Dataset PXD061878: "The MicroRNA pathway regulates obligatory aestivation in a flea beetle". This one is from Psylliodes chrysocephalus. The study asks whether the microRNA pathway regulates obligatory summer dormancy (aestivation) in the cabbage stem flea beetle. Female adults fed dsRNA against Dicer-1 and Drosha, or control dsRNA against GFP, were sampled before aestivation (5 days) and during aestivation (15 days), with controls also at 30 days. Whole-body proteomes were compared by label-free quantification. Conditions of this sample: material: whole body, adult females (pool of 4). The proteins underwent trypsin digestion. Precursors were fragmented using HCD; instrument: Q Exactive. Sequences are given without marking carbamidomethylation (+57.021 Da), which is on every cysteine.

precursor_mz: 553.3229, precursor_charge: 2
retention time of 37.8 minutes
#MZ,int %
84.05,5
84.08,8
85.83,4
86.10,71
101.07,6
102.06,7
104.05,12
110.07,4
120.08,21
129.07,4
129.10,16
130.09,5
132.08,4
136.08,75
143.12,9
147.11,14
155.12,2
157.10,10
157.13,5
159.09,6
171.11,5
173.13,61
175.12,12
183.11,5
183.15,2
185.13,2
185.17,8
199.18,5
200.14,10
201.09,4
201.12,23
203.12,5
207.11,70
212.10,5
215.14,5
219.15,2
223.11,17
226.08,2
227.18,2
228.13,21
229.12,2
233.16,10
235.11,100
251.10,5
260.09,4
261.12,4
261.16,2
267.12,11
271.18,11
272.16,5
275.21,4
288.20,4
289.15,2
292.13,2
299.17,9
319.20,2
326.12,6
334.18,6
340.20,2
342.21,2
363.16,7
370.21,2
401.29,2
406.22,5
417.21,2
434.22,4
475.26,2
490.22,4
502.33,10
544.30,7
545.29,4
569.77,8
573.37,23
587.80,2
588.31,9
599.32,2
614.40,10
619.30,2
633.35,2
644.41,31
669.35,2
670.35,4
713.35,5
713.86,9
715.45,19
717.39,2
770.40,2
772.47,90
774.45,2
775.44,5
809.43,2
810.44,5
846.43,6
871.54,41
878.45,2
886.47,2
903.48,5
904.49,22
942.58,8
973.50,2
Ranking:
- YAVGAAATILR: very strong, 99%
Modifications: none
Chemical formula: C50H84N14O14
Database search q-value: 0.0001
Species: Psylliodes chrysocephalus
Order taken from the database: none
Annotation:
imm(L/I)	86.10
GA-CO internal	101.07
GA internal	129.07
VG-CO internal	129.10
imm(Y)	136.08
AV-CO internal	143.12
VG internal	157.10
AV internal	171.11
y1	175.12
IL-CO internal	199.18
a2	207.11
TI internal	215.14
IL internal	227.18
AVG internal	228.13
b2	235.11
y2-NH3	271.18
y2	288.20
AVGA internal	299.17
b3	334.18
y3	401.29
y4	502.33
y5	573.37
y6	644.41
y7	715.45
y8	772.47
y9	871.54
y10	942.58